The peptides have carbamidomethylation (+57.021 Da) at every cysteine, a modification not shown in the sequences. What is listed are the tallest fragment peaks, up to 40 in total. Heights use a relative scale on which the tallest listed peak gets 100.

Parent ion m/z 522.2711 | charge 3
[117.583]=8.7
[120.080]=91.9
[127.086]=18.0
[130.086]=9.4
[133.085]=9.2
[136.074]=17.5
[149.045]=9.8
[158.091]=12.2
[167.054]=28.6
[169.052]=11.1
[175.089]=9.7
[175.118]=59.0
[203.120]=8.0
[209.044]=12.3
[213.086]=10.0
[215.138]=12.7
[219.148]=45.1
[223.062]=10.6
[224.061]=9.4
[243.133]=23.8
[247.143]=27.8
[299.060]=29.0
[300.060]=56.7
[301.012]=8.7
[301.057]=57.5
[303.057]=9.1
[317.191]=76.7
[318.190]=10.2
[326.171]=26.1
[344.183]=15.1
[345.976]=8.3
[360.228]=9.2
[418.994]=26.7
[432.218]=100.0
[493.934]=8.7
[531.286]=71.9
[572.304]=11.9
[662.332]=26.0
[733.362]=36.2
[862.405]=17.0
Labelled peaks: y1 (175.118); y3 (317.191); y4 (432.218); y5 (531.286); y6 (662.332); y7 (733.362); y8 (862.405); b2 (247.143); b3 (360.228); y1-NH3 (158.091); b5-H2O (572.304); a2 (219.148); int. TL (215.138); int. LE (243.133); int. LET-H2O (326.171); int. LET (344.183); imm(F) (120.080)
Best candidate: FVLETLEAMVDAAR (high)
Chemical formula: C69H113N17O22S
Mass error: -3.3 ppm
Bond coverage: 9 of 13
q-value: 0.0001
Source protein: N-ethylmaleimide reductase (nemA, A0A0K2G676)
Protein's organism: Nitrospira moscoviensis
Neutral mass: 1563.791 Da
Order not shown by the fragments: F1-V2, E4-L6

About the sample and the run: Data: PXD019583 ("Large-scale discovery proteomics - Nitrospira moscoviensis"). Source species: Nitrospira moscoviensis. Protein digestion was performed with trypsin. Spectra from Q Exactive.